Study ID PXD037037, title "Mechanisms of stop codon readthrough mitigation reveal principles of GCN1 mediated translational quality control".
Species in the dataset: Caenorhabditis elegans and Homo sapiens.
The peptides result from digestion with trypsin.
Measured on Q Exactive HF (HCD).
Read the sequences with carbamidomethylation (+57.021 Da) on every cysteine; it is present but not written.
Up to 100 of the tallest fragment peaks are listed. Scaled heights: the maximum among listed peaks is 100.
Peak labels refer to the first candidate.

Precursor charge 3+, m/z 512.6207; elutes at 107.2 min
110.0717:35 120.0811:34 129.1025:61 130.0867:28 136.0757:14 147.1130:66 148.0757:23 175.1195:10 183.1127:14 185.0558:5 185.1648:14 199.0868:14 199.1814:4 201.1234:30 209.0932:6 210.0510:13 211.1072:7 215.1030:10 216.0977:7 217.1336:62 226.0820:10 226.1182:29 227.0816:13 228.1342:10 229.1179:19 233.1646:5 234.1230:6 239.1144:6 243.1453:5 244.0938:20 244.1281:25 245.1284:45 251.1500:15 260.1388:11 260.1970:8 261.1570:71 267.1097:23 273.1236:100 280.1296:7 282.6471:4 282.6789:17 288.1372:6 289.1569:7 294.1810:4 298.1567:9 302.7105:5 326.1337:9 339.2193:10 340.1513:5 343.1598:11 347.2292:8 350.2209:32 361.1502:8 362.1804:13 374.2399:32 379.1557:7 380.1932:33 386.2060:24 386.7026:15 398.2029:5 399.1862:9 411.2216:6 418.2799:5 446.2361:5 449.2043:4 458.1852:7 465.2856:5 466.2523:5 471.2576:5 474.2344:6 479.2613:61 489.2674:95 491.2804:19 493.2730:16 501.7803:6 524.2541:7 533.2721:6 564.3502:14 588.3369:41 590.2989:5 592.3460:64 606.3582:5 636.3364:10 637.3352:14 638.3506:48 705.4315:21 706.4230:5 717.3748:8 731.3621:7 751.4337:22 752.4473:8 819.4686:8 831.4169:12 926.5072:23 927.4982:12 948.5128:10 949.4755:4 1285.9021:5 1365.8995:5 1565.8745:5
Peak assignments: [(147.1130, "y1"), (261.1570, "y2"), (374.2399, "y3"), (489.2674, "y4"), (588.3369, "y5"), (717.3748, "y6"), (831.4169, "y7"), (350.2209, "b3"), (479.2613, "b4"), (592.3460, "b5"), (705.4315, "b6"), (819.4686, "b7"), (948.5128, "b8"), (638.3506, "b11^2"), (129.1025, "y1-H2O"), (130.0867, "y1-NH3"), (243.1453, "y2-H2O"), (244.1281, "y2-NH3"), (471.2576, "y4-H2O"), (926.5072, "y8-H2O"), (466.2523, "b8-NH3^2"), (185.1648, "a2"), (564.3502, "a5"), (343.1598, "int(NEV)"), (362.1804, "int(LHE-H2O)"), (380.1932, "int(LHE)"), (458.1852, "int(NEVD)"), (110.0717, "imm(H)")]
Match: VLHELLNEVDLNK (confident)
Modifications: none
Chemical formula: C68H114N18O22
Cleavages seen: 10 of 12
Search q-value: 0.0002
Protein match: Probable glycerol-3-phosphate dehydrogenase, mitochondrial (gpdh-3, P90795)
Position in protein: 664-676
Species: Caenorhabditis elegans